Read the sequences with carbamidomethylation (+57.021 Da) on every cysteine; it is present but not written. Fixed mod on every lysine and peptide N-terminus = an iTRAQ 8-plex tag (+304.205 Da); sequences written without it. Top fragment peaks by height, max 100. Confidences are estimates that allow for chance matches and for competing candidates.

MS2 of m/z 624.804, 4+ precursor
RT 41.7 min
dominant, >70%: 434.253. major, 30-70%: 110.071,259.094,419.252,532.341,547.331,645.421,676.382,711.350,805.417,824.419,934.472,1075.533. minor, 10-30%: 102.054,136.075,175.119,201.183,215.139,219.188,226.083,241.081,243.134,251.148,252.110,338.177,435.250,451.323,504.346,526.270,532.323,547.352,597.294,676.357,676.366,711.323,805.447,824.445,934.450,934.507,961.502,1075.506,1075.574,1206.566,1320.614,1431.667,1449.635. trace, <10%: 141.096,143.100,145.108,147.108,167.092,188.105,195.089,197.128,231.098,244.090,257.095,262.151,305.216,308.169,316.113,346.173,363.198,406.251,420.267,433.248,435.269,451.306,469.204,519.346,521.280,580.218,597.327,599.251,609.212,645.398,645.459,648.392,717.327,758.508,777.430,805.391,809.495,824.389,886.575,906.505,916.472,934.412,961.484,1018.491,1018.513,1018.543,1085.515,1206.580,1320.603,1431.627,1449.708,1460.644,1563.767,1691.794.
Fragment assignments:
imm(E) 102.054
imm(H) 110.071
imm(Y) 136.075
internal-GH-CO 167.092
y1 175.119
internal-GH 195.089
internal-LE-CO 215.139
internal-EE-CO 231.098
internal-EE-H2O 241.081
internal-LE 243.134
internal-HL 251.148
internal-GGH 252.110
internal-EE 259.094
y2 262.151
internal-GHL 308.169
y3-NH3 346.173
y3 363.198
b1 434.253
a2 519.346
y4 526.270
b2 547.331
y5 597.294
a3 648.392
b3 676.382
y6 711.350
a4 777.430
b4 805.417
y7 824.419
b5-H2O 916.472
b5 934.472
y8 961.484
y9 1018.513
y10 1075.533
y11 1206.566
y12 1320.614
y13-H2O 1431.627
y13 1449.635
y15 1691.794
Interpretation: ELEEEIENMGGHLNAYTSR (very high, 99%)
Mods: only the fixed ones; Chemical formula: C98[13C]7H166N29[15N]O38S; Calculated monoisotopic mass: 2495.1905 Da; Bonds covered: 18 of 18; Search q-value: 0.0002; Observed mass: 2495.187 Da; Stretches of unproven order: none

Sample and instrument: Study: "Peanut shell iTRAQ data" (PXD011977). Species: Arachis hypogaea. Experimental condition: run type: fraction series; material: shell; extract: high-pH reversed-phase peptide fraction; itraq channels: mixed treatment conditions. Proteolysis was carried out with trypsin. MS/MS acquired on TripleTOF 5600.